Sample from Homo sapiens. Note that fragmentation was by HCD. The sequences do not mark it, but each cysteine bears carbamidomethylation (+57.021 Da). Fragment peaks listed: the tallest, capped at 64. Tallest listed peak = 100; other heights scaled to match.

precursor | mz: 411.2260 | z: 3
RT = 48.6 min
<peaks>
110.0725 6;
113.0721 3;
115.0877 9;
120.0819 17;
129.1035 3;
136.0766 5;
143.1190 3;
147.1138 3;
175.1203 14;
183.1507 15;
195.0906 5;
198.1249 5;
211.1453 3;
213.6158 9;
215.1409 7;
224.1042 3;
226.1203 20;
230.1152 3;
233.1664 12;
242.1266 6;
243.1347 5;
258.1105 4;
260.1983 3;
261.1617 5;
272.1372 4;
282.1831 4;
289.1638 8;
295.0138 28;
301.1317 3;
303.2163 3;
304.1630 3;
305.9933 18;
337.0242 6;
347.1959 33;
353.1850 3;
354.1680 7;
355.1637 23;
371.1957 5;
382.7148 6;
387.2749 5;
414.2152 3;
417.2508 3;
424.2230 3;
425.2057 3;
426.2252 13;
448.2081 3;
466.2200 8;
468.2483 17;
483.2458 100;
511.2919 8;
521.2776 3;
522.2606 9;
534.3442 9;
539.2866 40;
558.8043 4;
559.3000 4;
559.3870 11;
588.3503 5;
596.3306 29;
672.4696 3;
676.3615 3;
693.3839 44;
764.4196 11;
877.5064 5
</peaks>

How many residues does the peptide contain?
Peptide length = 11 residues.

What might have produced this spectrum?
{"PQELAPIGHNR": 0.99}

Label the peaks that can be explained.
y1 175.12 | y2 289.16 | y3 426.23 | y3++ 213.62 | y4 483.25 | y4++ 242.13 | y5 596.33 | y6 693.38 | y6++ 347.20 | y7 764.42 | y7++ 382.71 | y8 877.51 | b2 226.12 | b3 355.16 | b4 468.25 | b5 539.29 | y2-NH3 272.14 | y4-NH3 466.22 | y6-NH3 676.36 | y10-H2O++ 558.80 | y10-NH3++ 559.30 | b5-H2O 521.28 | b5-NH3 522.26 | a2 198.12 | a5 511.29 | internal PI-CO 183.15 | internal GH 195.09 | internal PI 211.15 | internal EL-CO 215.14 | internal QE-CO 230.12 | internal EL 243.13 | internal QE 258.11 | internal LAP 282.18 | internal QEL-H2O 353.19 | internal QEL 371.20 | imm H 110.07

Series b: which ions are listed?
b2, b3, b4 and b5.

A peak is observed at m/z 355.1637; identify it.
What appears at m/z 355.1637 is b3, namely the first 3 residues (PQE), charge 1+.

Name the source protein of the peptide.
L-dopachrome tautomerase (DCT, P40126), residues 418 to 428.